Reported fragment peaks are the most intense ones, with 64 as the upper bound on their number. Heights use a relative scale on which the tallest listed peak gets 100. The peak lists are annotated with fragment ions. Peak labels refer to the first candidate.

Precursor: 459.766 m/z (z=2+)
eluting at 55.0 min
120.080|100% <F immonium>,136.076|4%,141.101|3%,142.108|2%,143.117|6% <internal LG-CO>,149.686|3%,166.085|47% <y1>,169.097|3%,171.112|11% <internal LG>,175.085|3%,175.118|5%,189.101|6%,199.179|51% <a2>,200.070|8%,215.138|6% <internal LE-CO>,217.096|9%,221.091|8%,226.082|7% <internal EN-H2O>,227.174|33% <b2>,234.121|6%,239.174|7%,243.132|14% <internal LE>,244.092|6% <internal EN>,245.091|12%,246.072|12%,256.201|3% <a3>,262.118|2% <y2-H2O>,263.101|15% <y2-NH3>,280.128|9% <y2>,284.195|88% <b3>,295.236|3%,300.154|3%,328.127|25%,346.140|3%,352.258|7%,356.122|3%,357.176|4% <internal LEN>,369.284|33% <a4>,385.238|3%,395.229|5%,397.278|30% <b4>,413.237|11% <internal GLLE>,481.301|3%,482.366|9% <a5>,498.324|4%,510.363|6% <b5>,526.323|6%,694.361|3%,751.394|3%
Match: ILGLLENF [very strong]
Mods: none; Monoisotopic mass: 917.5222 Da; Bonds covered: 6 of 7; Organism: Homo sapiens; Measured neutral mass: 917.517 Da; Residues the ladder does not order: none

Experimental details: The sample derives from Homo sapiens. Recorded for this sample: strain: A549; material: cell lysate immunoprecipitate; extract: anti-FLAG immunoprecipitation. The sample was digested using trypsin. Spectra were acquired by HCD fragmentation; the instrument was Orbitrap Exploris 480.